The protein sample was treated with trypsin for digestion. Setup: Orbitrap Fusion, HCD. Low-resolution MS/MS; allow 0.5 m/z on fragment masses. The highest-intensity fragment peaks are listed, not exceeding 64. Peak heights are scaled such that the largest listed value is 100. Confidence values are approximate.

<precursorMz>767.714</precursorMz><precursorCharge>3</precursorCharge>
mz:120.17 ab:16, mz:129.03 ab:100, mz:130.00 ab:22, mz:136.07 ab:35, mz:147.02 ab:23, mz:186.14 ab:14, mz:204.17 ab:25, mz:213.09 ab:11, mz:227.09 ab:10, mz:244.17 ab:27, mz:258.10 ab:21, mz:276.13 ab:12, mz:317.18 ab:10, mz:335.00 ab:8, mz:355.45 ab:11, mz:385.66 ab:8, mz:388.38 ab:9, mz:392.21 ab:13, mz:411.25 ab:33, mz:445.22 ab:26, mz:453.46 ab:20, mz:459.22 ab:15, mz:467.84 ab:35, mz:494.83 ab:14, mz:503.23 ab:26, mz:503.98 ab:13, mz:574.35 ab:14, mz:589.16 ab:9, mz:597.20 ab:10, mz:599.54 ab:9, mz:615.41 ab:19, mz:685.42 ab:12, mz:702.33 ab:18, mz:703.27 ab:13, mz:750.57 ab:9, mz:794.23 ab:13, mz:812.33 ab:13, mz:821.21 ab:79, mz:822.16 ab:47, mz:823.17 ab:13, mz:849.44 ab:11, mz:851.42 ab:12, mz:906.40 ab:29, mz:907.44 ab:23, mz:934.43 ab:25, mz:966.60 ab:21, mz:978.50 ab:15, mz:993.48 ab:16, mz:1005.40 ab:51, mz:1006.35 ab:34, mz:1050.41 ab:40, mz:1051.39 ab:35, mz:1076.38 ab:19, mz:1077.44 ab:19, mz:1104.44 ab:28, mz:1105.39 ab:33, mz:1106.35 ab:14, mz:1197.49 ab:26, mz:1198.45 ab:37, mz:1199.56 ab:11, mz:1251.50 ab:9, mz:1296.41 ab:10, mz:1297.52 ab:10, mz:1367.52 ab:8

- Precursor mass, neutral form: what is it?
  2300.120 Da, i.e. (m/z − 1.00728) × 3.

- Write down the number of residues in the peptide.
  It has 21 residues.

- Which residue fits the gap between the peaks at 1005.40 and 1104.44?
  Difference 99.04, in line with valine (V) (residue mass 99.07).

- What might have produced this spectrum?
  1. NSRYDGQIAVFGSGFQEQLGK [99%]

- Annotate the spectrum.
  y1-H2O (129.03), Y immonium (136.07), y1 (147.02), y2 (204.17), y3 (317.18), b7(2+) (411.25), y4 (445.22), b8(2+) (467.84), b9(2+) or b4-H2O (503.23), y5 (574.35), y11(2+) (599.54), y6 (702.33), b7 (821.21), b7 13C (822.16), y7 (849.44), y8 (906.40), b8 (934.43), y9 (993.48), b9 (1005.40), b9 13C (1006.35), y10 or y19(2+) (1050.41), b10 (1104.44), y11 (1197.49), b11 (1251.50), y13 (1367.52)

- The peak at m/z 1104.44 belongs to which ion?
  You are looking at b10 at m/z 1104.44, which corresponds to the first 10 residues (NSRYDGQIAV), charge 1+.

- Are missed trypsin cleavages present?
  Yes, 1; the enzyme did not cut after R3.

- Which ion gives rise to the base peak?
  The signal at m/z 129.03 is annotated y1-H2O: the last residue (K), charge 1+ after loss of water.

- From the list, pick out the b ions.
  b7, b8, b9, b10 and b11.